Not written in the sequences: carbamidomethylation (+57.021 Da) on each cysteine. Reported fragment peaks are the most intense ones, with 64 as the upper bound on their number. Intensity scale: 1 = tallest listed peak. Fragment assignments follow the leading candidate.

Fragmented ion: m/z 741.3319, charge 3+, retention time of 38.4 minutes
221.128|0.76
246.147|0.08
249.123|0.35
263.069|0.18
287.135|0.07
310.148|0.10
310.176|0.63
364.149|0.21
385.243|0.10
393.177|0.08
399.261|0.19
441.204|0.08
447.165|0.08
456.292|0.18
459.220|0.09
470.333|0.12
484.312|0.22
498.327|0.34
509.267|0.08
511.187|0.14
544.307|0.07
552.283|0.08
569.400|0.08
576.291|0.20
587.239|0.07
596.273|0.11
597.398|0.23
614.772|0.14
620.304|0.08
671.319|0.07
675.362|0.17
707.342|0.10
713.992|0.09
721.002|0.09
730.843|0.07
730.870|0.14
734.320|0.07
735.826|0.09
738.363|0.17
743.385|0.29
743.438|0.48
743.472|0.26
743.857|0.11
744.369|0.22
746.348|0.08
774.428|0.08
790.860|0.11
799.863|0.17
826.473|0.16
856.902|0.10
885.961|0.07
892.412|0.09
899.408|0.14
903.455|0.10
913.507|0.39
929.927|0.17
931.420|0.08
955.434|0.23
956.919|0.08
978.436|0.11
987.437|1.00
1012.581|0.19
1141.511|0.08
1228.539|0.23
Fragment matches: 310.176 -> y2 +YK | 1141.511 -> y9 | 1228.539 -> y10 +S | 614.772 -> y10^2 | 671.319 -> y11^2 +I | 735.826 -> y12^2 +E | 799.863 -> y13^2 +Q | 929.927 -> y15^2 +M(+15.99)I | 987.437 -> y16^2 +D | 249.123 -> b2 +TF | 364.149 -> b3 +D | 511.187 -> b4 +M(+15.99) | 899.408 -> b15^2 | 956.919 -> b16^2 +D | 790.860 -> y13-H2O^2 | 955.434 -> y16-CH4SO^2 | 978.436 -> y16-H2O^2 | 734.320 -> b6-H2O | 221.128 -> a2 | 263.069 -> int. DM(+15.99) | 459.220 -> int. SENK
Peptide candidates:
  TFDM(+15.99)IQEISESENKEDYK, probability 0.99
Modified residues: oxidation on M4; Chemical formula: C94H144N22O38S; Precursor error: +0.3 ppm; Share of listed intensity explained: 45%; Measured neutral mass: 2220.974 Da

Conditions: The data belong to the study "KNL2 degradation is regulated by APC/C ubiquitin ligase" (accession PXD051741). Taxon: Arabidopsis thaliana. Experimental condition: extract: IgG bead affinity purification, in-gel tryptic digest. Enzyme: trypsin. The instrument in this experiment was maXis.